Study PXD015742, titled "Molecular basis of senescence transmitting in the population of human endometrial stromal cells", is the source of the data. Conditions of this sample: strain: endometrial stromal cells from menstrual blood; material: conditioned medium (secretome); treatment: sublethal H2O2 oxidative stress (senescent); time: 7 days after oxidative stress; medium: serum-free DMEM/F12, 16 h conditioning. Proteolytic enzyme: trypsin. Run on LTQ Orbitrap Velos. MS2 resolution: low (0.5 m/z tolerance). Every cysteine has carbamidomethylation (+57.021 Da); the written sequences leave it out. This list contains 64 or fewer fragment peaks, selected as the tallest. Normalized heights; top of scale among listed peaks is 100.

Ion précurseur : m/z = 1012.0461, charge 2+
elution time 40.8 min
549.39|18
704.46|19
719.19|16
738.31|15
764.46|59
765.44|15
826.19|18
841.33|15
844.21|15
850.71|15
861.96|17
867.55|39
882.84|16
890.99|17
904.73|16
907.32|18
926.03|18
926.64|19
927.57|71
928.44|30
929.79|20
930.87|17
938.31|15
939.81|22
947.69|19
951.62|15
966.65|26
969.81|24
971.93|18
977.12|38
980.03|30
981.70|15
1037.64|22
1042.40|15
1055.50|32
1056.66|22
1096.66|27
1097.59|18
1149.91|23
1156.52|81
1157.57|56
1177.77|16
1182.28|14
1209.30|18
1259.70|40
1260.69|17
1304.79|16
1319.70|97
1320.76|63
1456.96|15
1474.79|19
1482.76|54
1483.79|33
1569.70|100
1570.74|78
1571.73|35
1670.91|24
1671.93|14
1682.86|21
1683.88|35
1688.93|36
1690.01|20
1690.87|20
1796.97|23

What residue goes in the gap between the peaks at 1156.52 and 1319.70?
gap=163.18; residue=tyrosine (Y); residue mass=163.06

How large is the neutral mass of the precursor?
Applying (m/z − 1.00728) × 2 yields 2022.078 Da.

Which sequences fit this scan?
KVLLSYYTQYSQTISTK [confident]

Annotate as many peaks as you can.
1569.70 -> y13; 1319.70 -> y11; 1156.52 -> y10; 1570.74 -> y13 M+1; 927.57 -> y8; 1320.76 -> y11 M+1; 764.46 -> y7; 1157.57 -> y10 M+1; 1482.76 -> y12; 1259.70 -> b10; 867.55 -> b7; 1688.93 -> b14; 1483.79 -> y12 M+1; 1055.50 -> y9; 928.44 -> y8 M+1; 1096.66 -> b9; 1670.91 -> b14-H2O; 1056.66 -> y9 M+1; 1682.86 -> y14; 1690.01 -> b14 M+1; 704.46 -> b6; 1474.79 -> b12; 1097.59 -> b9 M+1; 549.39 -> y5; 1260.69 -> b10 M+1; 765.44 -> y7 M+1; 951.62 -> b8-NH3

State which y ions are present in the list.
y5, y7, y8, y9, y10, y11, y12, y13 and y14.

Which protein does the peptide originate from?
Matrix-remodeling-associated protein 5 (MXRA5, Q9NR99), residues 450 to 466.